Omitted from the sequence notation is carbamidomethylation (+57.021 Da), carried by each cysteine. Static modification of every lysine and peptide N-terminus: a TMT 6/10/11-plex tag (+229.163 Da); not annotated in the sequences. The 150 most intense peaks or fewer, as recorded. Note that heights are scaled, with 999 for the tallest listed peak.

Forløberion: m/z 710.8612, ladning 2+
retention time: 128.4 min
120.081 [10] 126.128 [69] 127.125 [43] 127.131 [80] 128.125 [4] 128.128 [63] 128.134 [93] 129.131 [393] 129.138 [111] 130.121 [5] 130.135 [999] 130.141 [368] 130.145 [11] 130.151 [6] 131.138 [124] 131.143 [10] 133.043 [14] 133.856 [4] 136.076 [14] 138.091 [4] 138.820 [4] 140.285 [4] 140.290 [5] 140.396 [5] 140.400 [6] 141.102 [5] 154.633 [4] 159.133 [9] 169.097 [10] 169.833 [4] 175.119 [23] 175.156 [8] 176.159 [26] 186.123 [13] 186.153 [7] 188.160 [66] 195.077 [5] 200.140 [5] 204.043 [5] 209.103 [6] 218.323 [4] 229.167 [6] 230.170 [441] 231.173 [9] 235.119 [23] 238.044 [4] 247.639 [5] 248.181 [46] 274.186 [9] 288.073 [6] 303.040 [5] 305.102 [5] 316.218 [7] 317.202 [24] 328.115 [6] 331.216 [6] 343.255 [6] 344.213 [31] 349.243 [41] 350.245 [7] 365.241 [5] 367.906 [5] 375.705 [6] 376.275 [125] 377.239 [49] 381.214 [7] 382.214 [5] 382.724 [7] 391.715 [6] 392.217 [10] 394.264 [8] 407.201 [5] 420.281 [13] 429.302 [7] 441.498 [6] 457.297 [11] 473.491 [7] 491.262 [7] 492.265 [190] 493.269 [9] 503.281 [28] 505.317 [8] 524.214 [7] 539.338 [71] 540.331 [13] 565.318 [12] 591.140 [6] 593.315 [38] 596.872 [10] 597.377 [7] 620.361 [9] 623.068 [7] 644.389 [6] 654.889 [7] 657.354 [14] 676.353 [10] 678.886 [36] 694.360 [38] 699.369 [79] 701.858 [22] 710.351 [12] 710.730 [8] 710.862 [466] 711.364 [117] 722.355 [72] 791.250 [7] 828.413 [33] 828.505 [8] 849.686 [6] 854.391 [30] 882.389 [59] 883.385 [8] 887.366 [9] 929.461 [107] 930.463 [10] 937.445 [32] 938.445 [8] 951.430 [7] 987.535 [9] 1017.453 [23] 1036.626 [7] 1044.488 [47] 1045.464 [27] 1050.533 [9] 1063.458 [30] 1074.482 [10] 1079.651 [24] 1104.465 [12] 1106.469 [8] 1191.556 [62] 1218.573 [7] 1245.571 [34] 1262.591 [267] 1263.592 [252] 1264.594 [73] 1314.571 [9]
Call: FDTECYK [99%]
Modified residues: only the fixed ones; Monoisotopic mass: 1419.7110 Da; Error: -2.2 ppm; Taxon: Homo sapiens; Residues whose order the peaks leave open: none
Marked peaks: 120.081 (immonium F), 126.128 (reporter ion), 127.125 (reporter ion), 127.131 (reporter ion), 128.125 (reporter ion), 128.128 (reporter ion), 128.134 (reporter ion), 129.131 (reporter ion), 129.138 (reporter ion), 130.135 (reporter ion), 130.141 (reporter ion), 130.145 (reporter ion), 131.138 (reporter ion), 131.143 (reporter ion), 133.043 (immonium C(cam)), 136.076 (immonium Y), 230.170 (whole tag), 231.173 (whole tag iso1), 349.243 (a1), 350.245 (a1 iso1), 376.275 (y1), 377.239 (b1), 492.265 (b2), 493.269 (b2 iso1), 539.338 (y2), 565.318 (a3), 593.315 (b3), 694.360 (a4), 699.369 (y3), 701.858 (p-H2O++), 710.862 (p++), 711.364 (p++ iso1), 722.355 (b4), 828.413 (y4), 854.391 (a5), 882.389 (b5), 883.385 (b5 iso1), 929.461 (y5), 930.463 (y5 iso1), 1044.488 (y6)

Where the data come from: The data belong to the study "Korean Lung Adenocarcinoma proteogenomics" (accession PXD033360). The origin of the sample is Homo sapiens. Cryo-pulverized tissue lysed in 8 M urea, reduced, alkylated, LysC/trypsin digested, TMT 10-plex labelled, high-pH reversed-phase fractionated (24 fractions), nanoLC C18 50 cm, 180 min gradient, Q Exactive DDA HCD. Sample conditions: material: lung tissue; clinical group: never-smoker lung adenocarcinoma without EGFR or ALK alteration; extract: tryptic peptides, high-pH reversed-phase fraction, global proteome; fraction: 16. Cleavage enzyme: trypsin. Acquisition details: instrument Q Exactive, fragmentation HCD.